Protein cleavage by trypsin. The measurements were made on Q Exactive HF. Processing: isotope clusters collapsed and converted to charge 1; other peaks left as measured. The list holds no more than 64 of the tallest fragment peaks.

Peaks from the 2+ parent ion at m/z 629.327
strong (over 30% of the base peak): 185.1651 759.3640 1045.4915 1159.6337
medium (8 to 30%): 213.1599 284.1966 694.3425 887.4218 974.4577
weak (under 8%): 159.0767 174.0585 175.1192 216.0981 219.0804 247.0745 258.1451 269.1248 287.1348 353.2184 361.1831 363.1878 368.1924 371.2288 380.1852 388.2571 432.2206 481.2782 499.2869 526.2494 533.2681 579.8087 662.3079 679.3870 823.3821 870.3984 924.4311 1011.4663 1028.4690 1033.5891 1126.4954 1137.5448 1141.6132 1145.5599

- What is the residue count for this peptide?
  12 residues long.

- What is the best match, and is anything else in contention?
  LVASQPETAGER (confident, 99%)

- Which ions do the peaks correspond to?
  - 159.0767: internal-AS
- 175.1192: y1
- 185.1651: a2
- 213.1599: b2
- 216.0981: internal-SQ
- 258.1451: internal-VAS
- 284.1966: b3
- 287.1348: y2-17
- 353.2184: b4-18
- 361.1831: y3
- 371.2288: b4
- 380.1852: y7^2
- 432.2206: y4
- 481.2782: b5-18
- 499.2869: b5
- 533.2681: y5
- 662.3079: y6
- 759.3640: y7
- 870.3984: y8-17
- 887.4218: y8
- 974.4577: y9
- 1028.4690: y10-17
- 1045.4915: y10

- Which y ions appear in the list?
  y1, y3, y4, y5, y6, y7, y8, y9 and y10.

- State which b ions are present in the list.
  b2, b3, b4 and b5.

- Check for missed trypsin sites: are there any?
  Missed cleavages: none.